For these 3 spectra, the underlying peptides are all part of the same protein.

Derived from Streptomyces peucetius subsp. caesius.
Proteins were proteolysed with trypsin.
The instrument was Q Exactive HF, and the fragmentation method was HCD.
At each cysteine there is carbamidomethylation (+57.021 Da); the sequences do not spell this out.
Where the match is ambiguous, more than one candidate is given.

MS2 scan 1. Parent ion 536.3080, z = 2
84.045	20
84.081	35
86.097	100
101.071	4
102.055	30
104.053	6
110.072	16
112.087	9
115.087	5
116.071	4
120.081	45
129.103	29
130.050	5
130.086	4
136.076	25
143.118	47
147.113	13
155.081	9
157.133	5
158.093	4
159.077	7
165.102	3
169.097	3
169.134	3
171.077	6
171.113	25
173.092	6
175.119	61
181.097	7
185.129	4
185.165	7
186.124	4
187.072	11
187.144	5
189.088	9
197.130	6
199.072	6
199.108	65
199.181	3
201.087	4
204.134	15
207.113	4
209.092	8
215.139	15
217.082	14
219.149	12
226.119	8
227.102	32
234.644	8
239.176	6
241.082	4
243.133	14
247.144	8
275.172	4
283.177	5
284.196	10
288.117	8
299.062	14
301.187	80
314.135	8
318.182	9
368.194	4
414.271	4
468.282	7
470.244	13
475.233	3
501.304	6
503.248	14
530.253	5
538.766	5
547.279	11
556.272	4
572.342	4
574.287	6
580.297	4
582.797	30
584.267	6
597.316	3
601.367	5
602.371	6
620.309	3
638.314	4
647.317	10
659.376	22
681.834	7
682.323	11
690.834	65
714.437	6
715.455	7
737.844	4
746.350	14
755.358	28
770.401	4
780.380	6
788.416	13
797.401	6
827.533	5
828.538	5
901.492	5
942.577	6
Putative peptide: GLLESASLPGK
Confidence: 99%
Ion assignments: y1 147.113; y2 204.134; y3 301.187; y4 414.271; y5 501.304; y6 572.342; y7 659.376; y8 788.416; y9 901.492; b2 171.113; b3 284.196; y1-H2O 129.103; y1-NH3 130.086; y2-H2O 186.124; y3-H2O 283.177; y8-H2O 770.401; a2 143.118; internal ESA 288.117; immonium E-H2O 84.045; immonium K-NH3 84.081; immonium L/I 86.097; immonium E 102.055

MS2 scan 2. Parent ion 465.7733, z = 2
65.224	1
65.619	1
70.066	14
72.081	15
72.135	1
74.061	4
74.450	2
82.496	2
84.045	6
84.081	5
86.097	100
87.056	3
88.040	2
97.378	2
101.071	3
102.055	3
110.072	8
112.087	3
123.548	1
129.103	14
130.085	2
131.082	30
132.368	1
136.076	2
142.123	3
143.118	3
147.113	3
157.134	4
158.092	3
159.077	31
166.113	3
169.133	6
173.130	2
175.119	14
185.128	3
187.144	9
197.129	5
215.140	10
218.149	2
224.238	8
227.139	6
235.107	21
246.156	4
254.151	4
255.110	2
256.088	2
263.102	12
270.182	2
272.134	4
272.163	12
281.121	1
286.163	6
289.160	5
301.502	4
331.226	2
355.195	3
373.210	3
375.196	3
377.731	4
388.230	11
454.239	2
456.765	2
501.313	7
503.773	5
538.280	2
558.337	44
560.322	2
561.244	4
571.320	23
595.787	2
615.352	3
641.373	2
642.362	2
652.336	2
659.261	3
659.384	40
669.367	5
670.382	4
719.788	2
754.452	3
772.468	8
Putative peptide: SALTGLVNR
Confidence: 99%
Ion assignments: y1 175.119; y2 289.160; y3 388.230; y4 501.313; y5 558.337; y6 659.384; y7 772.468; b2 159.077; b3 272.163; b4 373.210; y1-NH3 158.092; y2-NH3 272.134; y6-H2O 641.373; y6-NH3 642.362; y7-H2O 754.452; y7-H2O(2+) 377.731; b3-H2O 254.151; b4-H2O 355.195; a2 131.082; parent-H2O(2+) 456.765; internal AL-CO 157.134; internal AL 185.128; internal LT-CO 187.144; internal LT-H2O 197.129; internal LT 215.140; internal GLV 270.182; immonium V 72.081; immonium T 74.061; immonium L/I 86.097; immonium N 87.056; immonium R-NH3 112.087

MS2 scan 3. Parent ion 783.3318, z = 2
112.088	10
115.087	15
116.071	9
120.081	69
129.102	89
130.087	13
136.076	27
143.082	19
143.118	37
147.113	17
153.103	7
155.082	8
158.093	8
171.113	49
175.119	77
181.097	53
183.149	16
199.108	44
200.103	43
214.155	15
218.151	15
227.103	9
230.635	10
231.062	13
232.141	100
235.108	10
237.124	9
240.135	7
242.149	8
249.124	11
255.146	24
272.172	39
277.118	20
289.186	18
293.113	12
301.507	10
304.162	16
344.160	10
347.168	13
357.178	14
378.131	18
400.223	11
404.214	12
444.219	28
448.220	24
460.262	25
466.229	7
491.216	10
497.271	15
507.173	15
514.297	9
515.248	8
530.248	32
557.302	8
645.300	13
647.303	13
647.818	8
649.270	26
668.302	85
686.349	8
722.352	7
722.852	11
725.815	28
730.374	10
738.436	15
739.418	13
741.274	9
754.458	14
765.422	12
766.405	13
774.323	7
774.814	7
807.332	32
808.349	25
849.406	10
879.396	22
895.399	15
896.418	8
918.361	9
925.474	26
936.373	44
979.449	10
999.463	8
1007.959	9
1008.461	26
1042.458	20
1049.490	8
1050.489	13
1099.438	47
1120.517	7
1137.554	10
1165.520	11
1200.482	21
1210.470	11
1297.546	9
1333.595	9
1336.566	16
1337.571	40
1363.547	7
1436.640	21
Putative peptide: DDFEYAYSDRER
Confidence: 99%
Ion assignments: y1 175.119; y2 304.162; y3 460.262; y7 896.418; y8(2+) 530.248; y10(2+) 668.302; y11(2+) 725.815; b2 231.062; b3 378.131; b4 507.173; b6 741.274; y1-NH3 158.093; y5-NH3 645.300; y7-NH3 879.396; y8-NH3 1042.458; parent-H2O(2+) 774.323; parent-NH3(2+) 774.814; immonium R-NH3 112.088; immonium F 120.081; immonium Y 136.076

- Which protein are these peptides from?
  DNA gyrase subunit B (gyrB, A0ABY6II57).

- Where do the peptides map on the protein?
  SALTGLVNR (337-345), GLLESASLPGK (446-456), DDFEYAYSDRER (591-602).

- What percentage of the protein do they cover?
  Sequence coverage is 5% (32 of 689 residues).